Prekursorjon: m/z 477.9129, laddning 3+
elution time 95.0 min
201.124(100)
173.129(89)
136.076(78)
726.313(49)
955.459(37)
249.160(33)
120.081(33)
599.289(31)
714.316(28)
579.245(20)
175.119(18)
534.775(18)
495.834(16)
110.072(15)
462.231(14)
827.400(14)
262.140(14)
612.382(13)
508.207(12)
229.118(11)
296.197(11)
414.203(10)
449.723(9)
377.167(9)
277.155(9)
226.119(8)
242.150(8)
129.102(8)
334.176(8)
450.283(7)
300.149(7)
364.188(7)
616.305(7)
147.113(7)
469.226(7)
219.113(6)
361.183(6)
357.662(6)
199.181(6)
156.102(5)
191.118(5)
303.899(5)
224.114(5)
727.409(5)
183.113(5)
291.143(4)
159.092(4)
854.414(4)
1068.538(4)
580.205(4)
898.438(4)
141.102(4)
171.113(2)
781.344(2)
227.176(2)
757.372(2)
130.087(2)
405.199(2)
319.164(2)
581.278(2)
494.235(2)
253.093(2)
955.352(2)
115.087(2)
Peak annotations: {"175.12": "y1 +R", "361.18": "y3 +AD", "462.23": "y4 +T", "599.29": "y5 +H", "300.15": "y5^2+", "714.32": "y6 +D", "357.66": "y6^2+", "827.40": "y7 +L", "414.20": "y7^2+", "898.44": "y8 +A", "449.72": "y8^2+", "955.46": "y9 +G", "1068.54": "y10 +L", "534.78": "y10^2+", "616.31": "y11^2+ +Y", "201.12": "b2 +SL", "364.19": "b3 +Y", "581.28": "y5-H2O", "291.14": "y5-H2O^2+", "405.20": "y7-H2O^2+", "469.23": "y9-H2O^2+", "183.11": "b2-H2O", "173.13": "a2", "171.11": "internal-LG", "229.12": "internal-LD", "242.15": "internal-LGA", "249.16": "internal-LY-CO", "253.09": "internal-DH", "277.16": "internal-LY", "334.18": "internal-YLG", "110.07": "H immonium", "136.08": "Y immonium"}
Interpretation: SLYLGALDHTADR
Confidence: confident
Next best: none in contention
Elemental formula: C62H98N18O21 | Mass error: +1.0 ppm | Bonds covered: 10 of 12 | Species: Homo sapiens | Order not fixed by the main ion series: S1-L2, A11-D12

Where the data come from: Sample organism: Homo sapiens. Sample details: material: stimulated saliva; extract: LysC and trypsin digest; method: nano-LC C18 reversed phase, Q Exactive HF, top12 DDA HCD. Fragmented by HCD.